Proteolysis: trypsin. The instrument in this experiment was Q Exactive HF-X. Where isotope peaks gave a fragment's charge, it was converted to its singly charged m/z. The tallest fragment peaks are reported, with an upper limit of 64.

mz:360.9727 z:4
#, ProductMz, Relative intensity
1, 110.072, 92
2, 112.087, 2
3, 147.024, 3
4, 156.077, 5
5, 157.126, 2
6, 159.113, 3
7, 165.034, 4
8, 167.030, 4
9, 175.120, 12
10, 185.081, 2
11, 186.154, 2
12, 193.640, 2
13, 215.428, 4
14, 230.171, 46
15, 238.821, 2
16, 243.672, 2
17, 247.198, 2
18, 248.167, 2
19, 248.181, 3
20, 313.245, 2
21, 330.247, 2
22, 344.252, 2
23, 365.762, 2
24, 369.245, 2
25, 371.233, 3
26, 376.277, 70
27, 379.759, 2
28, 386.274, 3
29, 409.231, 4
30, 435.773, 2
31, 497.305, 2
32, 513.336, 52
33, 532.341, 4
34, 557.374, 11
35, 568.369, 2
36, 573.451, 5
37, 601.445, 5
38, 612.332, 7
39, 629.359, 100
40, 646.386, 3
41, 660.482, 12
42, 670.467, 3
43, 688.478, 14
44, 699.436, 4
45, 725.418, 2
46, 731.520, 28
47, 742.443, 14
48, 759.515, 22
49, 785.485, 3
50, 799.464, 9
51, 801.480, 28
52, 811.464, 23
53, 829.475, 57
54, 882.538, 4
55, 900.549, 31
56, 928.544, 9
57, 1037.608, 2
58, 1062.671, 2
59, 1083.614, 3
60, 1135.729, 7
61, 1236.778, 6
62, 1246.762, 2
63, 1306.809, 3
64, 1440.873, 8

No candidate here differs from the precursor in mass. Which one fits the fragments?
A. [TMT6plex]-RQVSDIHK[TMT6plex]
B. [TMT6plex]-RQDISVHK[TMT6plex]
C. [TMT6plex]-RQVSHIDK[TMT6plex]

B, [TMT6plex]-RQDISVHK[TMT6plex]. Per candidate, the matched b and y ions number 6 for A, 9 for B and 4 for C.

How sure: very strong
What each peak is: [(376.277, "y1"), (513.336, "y2"), (699.436, "y4"), (386.274, "b1"), (193.640, "b1++"), (629.359, "b3"), (742.443, "b4"), (829.475, "b5"), (928.544, "b6"), (497.305, "b2-NH3"), (612.332, "b3-NH3"), (725.418, "b4-NH3"), (811.464, "b5-H2O"), (801.480, "a5"), (900.549, "a6"), (1440.873, "p"), (110.072, "immonium H"), (112.087, "immonium R-NH3"), (230.171, "tag ion")]